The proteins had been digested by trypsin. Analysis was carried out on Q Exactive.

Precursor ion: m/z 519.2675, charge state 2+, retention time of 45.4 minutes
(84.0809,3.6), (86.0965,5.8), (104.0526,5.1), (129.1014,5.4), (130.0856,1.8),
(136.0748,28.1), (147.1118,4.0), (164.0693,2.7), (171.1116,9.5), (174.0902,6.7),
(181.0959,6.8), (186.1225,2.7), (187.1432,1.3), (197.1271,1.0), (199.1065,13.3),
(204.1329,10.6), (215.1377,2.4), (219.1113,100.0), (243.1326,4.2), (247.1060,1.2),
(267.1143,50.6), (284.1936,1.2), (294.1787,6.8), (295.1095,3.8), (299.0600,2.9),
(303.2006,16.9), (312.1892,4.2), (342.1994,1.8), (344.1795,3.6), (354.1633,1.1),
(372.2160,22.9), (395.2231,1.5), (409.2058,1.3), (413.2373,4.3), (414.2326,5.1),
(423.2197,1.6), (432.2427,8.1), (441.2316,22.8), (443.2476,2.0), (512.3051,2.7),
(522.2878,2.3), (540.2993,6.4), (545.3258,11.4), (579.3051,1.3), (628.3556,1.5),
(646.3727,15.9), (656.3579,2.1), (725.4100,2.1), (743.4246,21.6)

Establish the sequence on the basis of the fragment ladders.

The neutral mass of the precursor (m/z 519.2675, 2+) is 1036.520 Da.

The y ladder begins at 19.018 (water plus a proton) and is read from the C-terminus:
y1 147.1118: +128.0940 = K
y2 204.1329: +57.0211 = G
y3 303.2006: +99.0677 = V
y4 432.2427: +129.0421 = E
y5 545.3258: +113.0831 = L/I
y6 646.3727: +101.0469 = T
y7 743.4246: +97.0519 = P
Between the last y ion and the whole peptide (MH+): 294.10 = a gap, perhaps F + M(+15.99), or M + Y

These singly charged ions give only part of the sequence: [294.10]PTLEVGK. L is written for L/I.

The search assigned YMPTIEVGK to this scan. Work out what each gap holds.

The gap of 294.10 is YM, calculated 294.104.
Its calculated mass is 1036.526 Da, and the precursor gives 1036.520.

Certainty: secure
Fragment assignments: 147.1118 [y1 +K], 204.1329 [y2 +G], 303.2006 [y3 +V], 432.2427 [y4 +E], 545.3258 [y5 +I], 646.3727 [y6 +T], 743.4246 [y7 +P], 372.2160 [y7^2+], 295.1095 [b2 +YM], 129.1014 [y1-18], 130.0856 [y1-17], 186.1225 [y2-18], 414.2326 [y4-18], 725.4100 [y7-18], 267.1143 [a2], 171.1116 [PT-28 internal], 181.0959 [PT-18 internal], 187.1432 [TI-28 internal], 197.1271 [TI-18 internal], 199.1065 [PT internal], 215.1377 [TI internal], 243.1326 [IE internal], 294.1787 [PTI-18 internal], 312.1892 [PTI internal], 342.1994 [IEV internal], 344.1795 [TIE internal], 441.2316 [PTIE internal], 443.2476 [TIEV internal], 540.2993 [PTIEV internal], 84.0809 [imm K-17], 86.0965 [imm L/I], 104.0526 [imm M], 136.0748 [imm Y]